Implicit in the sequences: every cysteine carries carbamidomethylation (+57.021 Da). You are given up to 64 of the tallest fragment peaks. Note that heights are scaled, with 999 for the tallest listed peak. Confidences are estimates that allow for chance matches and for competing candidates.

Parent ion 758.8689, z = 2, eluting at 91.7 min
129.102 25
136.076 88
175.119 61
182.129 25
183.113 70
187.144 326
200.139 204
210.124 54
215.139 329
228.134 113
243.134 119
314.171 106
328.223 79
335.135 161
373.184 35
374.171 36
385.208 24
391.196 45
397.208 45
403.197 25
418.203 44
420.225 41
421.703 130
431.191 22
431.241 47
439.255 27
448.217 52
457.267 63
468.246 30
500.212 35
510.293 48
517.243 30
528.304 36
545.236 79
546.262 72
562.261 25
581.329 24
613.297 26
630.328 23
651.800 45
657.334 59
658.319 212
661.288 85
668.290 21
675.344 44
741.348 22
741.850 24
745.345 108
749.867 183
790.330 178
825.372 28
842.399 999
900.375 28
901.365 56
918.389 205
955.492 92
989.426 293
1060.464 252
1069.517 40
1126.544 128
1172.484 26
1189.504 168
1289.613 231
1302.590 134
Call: TILEAAQEDDQQR
How sure: confident, 99%
Alternatives: none
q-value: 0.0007; Stretches of unproven order: T1-I2, D10-Q12
Fragment ions: y1 (175.12); a2 (187.14); b2 (215.14); internal-LE (243.13); internal-LEA (314.17); b3 (328.22); internal-LEAA (385.21); b4-H2O (439.26); b4 (457.27); b5-H2O (510.29); b5 (528.30); y4 (546.26); b6-H2O (581.33); y11^2+ (651.80); y5 (661.29); y6 (790.33); y7-H2O (900.38); y7-NH3 (901.37); y7 (918.39); y8 (989.43); y9 (1060.46); y10-NH3 (1172.48); y10 (1189.50); y11 (1302.59)
Probably mixed in: QVYGNLPPTENER (2+, m/z 758.87): b2 (228.13); b3 (391.20); y3 (418.20); b4 (448.22); b5 (562.26); b6 (675.34); y6 (745.35); y7 (842.40); y10 (1126.54); y11 (1289.61)

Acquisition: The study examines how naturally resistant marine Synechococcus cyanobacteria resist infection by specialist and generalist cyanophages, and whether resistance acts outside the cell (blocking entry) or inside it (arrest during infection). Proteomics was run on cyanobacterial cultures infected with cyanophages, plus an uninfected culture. Recorded for this sample: organism: Synechococcus; treatment: uninfected. Digested with trypsin. Fragmentation was carried out by HCD, with Q Exactive as the instrument.